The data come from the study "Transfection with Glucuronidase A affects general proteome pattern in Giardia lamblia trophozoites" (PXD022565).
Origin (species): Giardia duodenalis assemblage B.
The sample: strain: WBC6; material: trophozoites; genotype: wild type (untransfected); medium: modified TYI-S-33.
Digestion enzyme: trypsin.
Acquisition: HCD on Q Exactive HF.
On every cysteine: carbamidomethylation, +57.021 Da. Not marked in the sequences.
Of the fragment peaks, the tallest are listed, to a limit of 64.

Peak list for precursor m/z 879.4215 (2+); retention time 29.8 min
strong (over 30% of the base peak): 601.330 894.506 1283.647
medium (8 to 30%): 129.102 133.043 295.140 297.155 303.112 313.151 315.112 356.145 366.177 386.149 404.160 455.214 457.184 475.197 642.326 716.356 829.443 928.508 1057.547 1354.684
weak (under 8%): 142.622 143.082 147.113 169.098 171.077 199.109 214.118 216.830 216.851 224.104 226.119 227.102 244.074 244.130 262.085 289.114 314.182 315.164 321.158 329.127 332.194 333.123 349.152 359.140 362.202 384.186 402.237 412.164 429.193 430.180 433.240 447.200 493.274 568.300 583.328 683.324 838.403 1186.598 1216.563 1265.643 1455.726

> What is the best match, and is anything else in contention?
  AACTAPEEVIDPAAGSAK, probability 0.99

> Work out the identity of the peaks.
129.102 = y1-H2O | 133.043 = C(cam) immonium | 143.082 = b2 | 147.113 = y1 | 169.098 = int(AP) | 199.109 = int(PE-CO) | 227.102 = int(PE) | 244.074 = int(CT-H2O) | 262.085 = int(CT) | 297.155 = int(PAAG) | 303.112 = b3 | 315.112 = int(ACT-H2O) | 333.123 = int(ACT) | 356.145 = int(PEE) | 362.202 = y4 | 384.186 = int(PAAGS) | 386.149 = b4-H2O | 404.160 = b4 | 433.240 = y5 | 447.200 = a5 | 455.214 = int(PEEV) | 457.184 = b5-H2O | 475.197 = b5 | 568.300 = int(PEEVI) | 601.330 = y7 | 642.326 = y13 2+ | 683.324 = int(PEEVID) | 716.356 = y8 | 829.443 = y9 | 928.508 = y10 | 1057.547 = y11 | 1186.598 = y12 | 1265.643 = y13-H2O | 1283.647 = y13 | 1354.684 = y14 | 1455.726 = y15

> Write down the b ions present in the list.
b2, b3, b4 and b5.

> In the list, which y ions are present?
y1, y4, y5, y7, y8, y9, y10, y11, y12, y13, y14 and y15.

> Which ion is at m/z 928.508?
Peak at m/z 928.508, assigned y10: the last 10 residues (VIDPAAGSAK), charge 1+.